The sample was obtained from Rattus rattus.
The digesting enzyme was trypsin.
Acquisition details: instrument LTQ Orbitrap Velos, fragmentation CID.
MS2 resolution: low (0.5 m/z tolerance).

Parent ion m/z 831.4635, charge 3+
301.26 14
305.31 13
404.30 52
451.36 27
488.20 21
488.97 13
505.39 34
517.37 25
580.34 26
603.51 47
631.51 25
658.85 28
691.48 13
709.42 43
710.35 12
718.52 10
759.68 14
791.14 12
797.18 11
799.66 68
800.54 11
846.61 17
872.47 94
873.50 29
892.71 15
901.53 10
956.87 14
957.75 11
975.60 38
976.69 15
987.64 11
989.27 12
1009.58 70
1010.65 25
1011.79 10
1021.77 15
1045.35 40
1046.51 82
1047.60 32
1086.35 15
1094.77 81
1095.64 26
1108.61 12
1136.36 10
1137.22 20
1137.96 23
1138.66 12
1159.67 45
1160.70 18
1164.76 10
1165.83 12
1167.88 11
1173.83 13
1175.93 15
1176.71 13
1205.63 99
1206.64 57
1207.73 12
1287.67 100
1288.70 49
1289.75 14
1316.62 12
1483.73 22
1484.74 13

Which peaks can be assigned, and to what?
404.30 b1
451.36 y1
505.39 y5²⁺
517.37 b2
580.34 y2
603.51 a3 or y7²⁺
631.51 b3
709.42 y3
710.35 y3 13C
718.52 b4
759.68 y10²⁺
846.61 b5
872.47 y4
873.50 y4 13C
892.71 b13²⁺
956.87 b14²⁺
975.60 b6
976.69 b6 13C
1009.58 y5
1010.65 y5 13C
1021.77 b15²⁺
1045.35 y15²⁺
1046.51 b7
1047.60 b7 13C
1108.61 y6
1159.67 b8
1160.70 b8 13C
1205.63 y7
1206.64 y7 13C
1287.67 b9
1288.70 b9 13C
1483.73 b11
1484.74 b11 13C

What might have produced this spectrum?
1. (itraq8)-VLNSQEALQPVHYEEK(itraq8), 90%

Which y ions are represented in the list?
y1, y2, y3, y4, y5, y6, y7, y10 and y15.

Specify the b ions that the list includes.
b1, b2, b3, b4, b5, b6, b7, b8, b9, b11, b13, b14 and b15.

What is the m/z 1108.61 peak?
m/z 1108.61, ion y6, the last 6 residues (VHYEEK), charge 1+.